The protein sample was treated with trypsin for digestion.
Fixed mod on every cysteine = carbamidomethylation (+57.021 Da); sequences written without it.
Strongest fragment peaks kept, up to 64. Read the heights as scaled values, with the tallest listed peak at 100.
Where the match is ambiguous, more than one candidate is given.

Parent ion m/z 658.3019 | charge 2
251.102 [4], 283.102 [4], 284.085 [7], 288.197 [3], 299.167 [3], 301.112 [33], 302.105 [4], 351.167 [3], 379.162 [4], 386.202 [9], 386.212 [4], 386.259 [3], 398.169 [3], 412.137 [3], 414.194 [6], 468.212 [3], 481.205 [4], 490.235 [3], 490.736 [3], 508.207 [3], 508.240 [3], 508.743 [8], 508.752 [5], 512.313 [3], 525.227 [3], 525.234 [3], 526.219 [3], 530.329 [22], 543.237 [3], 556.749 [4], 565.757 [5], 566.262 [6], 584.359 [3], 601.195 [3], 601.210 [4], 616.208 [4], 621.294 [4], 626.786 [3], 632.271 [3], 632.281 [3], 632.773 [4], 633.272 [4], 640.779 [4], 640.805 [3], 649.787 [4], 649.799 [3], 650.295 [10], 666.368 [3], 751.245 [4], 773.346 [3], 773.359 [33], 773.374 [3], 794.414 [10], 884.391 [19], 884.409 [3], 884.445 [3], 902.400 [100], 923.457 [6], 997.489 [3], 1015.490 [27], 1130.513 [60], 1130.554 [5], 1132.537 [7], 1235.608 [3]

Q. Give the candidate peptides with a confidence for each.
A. GQDIEY(+79.97)IEIR
Reliability: 99%
Could also be: none

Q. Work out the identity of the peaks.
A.
m/z 283.102: b3-18
m/z 284.085: b3-17
m/z 301.112: b3
m/z 386.202: a4
m/z 414.194: b4
m/z 508.240: y7^2
m/z 512.313: y4-18
m/z 525.227: b5-18
m/z 526.219: b5-17
m/z 530.329: y4
m/z 543.237: b5
m/z 556.749: y8-18^2
m/z 565.757: y8^2
m/z 566.262: y8^2+i
m/z 649.787: precursor-17^2
m/z 773.359: y5
m/z 884.391: y6-18
m/z 902.400: y6
m/z 997.489: y7-18
m/z 1015.490: y7
m/z 1130.513: y8

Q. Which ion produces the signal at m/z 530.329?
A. mz=530.329; ion=y4; description=the last 4 residues (IEIR), charge 1+

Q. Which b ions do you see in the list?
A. b3, b4 and b5.

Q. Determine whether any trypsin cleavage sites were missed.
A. No site was missed.